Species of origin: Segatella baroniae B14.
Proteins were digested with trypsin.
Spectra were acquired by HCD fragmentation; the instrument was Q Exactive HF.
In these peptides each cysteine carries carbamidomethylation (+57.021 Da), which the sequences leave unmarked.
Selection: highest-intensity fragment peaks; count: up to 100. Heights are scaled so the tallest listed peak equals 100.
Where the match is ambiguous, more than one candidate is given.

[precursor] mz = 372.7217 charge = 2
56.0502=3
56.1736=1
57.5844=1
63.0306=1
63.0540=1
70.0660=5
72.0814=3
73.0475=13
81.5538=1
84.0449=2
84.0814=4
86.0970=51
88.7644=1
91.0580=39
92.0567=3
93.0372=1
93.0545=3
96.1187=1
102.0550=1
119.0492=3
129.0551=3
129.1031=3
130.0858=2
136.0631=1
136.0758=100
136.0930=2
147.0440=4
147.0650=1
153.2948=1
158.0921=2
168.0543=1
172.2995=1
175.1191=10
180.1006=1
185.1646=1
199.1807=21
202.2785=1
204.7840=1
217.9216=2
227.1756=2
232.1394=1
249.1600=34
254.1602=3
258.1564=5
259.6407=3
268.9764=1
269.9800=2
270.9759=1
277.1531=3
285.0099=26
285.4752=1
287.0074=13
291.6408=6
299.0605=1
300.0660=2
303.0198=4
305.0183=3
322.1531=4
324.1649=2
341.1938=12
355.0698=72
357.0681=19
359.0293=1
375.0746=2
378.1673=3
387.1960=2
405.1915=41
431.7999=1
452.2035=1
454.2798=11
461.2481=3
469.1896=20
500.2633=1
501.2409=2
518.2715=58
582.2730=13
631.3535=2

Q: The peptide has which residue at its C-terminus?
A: Arginine (R)

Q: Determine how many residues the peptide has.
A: The peptide is 7 residues long.

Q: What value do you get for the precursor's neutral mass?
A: By the relation M = (m/z − 1.00728) × 2, M is 743.429 Da.

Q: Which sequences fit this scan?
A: {"LIGSAQR": "good, 85%"}

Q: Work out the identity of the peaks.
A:
mz,ion
518.2715,y5
86.0970,immonium L/I
199.1807,a2
175.1191,y1
259.6407,y5²⁺
461.2481,y4
84.0449,immonium Q-NH3
631.3535,y6
158.0921,y1-NH3
227.1756,b2
501.2409,y5-NH3
500.2633,y5-H2O

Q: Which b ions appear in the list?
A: b2.

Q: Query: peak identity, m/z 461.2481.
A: m/z 461.2481 is y4: the last 4 residues (SAQR), charge 1+.

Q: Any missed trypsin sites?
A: None.

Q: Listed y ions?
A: y1, y4, y5 and y6.